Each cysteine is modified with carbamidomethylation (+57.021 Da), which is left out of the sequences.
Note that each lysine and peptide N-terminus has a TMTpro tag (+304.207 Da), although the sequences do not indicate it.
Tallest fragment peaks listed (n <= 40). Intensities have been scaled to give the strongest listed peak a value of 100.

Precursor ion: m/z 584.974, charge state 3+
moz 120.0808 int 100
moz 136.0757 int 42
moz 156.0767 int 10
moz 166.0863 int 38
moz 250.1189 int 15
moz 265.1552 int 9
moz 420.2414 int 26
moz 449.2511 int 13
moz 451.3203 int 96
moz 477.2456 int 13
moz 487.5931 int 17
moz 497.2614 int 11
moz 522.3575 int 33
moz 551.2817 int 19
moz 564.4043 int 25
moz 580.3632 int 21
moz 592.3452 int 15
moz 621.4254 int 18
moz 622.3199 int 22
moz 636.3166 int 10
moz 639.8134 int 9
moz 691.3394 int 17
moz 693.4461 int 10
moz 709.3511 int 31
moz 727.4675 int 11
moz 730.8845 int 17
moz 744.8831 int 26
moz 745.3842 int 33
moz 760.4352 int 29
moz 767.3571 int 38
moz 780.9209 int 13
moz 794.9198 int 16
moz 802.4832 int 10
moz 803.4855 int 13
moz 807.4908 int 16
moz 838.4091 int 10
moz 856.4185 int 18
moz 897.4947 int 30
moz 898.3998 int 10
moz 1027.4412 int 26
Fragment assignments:
y1 +F 166.0863
y2 +V 265.1552
y6 760.4352
y7 +H 897.4947
y7(2+) 449.2511
b1 +D 420.2414
b2 +M 551.2817
b3 +A 622.3199
b4 +S 709.3511
b5 +F 856.4185
b8(2+) +HER 639.8134
b10(2+) +PI 744.8831
b4-H2O 691.3394
b5-H2O 838.4091
imm(F) 120.0808
b10(2+) iso1 745.3842
Best hit: DMASFHERPIVF
Confidence: very strong, 99%
Alternatives: none
Modified residues: only the fixed ones
Formula: C74[13C]7H122N18[15N]2O21S
Intensity explained: 46%
Backbone bonds with an ion: 9 of 11
Source protein: NADP-dependent malic enzyme, mitochondrial (Me3, Q8BMF3)
Neutral mass: 1751.900 Da
Order not shown by the fragments: E7-R8, P9-I10

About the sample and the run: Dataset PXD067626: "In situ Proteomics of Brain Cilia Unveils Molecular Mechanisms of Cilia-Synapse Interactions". Organism of origin: Mus musculus. Proximity biotinylation with an Arl13b-TurboID knock-in mouse was used to map the proteome of primary cilia in brain and compare it with kidney cilia. Streptavidin-enriched biotinylated proteins from TurboID and control tissues were quantified by multiplexed TMTpro proteomics after high-pH fractionation. Conditions of this sample: extract: streptavidin-enriched biotinylated proteins; fraction: fraction 6. Cleaved with trypsin. The peptide ions were fragmented by HCD.